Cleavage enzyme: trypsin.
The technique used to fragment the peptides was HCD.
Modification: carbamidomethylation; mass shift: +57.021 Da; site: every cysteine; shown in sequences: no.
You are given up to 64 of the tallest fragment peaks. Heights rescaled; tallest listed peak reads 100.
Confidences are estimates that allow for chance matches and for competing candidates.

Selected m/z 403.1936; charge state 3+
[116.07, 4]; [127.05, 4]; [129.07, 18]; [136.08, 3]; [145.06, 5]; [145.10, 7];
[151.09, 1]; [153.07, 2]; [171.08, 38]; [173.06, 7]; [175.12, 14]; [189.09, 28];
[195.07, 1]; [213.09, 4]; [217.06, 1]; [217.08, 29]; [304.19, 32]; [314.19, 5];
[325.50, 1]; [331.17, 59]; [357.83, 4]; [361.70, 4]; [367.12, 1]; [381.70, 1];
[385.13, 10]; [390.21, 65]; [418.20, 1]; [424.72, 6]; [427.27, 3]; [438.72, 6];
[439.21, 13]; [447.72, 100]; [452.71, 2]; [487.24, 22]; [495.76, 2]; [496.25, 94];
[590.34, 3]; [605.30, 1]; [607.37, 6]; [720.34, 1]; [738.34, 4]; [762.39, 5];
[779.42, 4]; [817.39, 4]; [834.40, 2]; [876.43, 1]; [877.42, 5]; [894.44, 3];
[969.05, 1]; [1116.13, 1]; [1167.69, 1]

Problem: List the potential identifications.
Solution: TDPN(+0.98)GDYIRR, probability 99%

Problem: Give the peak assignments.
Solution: 175.12: y1, 607.37: y4, 304.19: y4++, 361.70: y5++, 779.42: y6, 390.21: y6++, 894.44: y7, 447.72: y7++, 496.25: y8++, 331.17: y8+++, 217.08: b2, 314.19: y2-NH3, 427.27: y3-NH3, 590.34: y4-NH3, 762.39: y6-NH3, 876.43: y7-H2O, 877.42: y7-NH3, 438.72: y7-H2O++, 439.21: y7-NH3++, 487.24: y8-H2O++, 189.09: a2, 145.06: int N(+0.98)G-CO, 173.06: int N(+0.98)G, 213.09: int DP, 385.13: int DPN(+0.98)G, 136.08: imm Y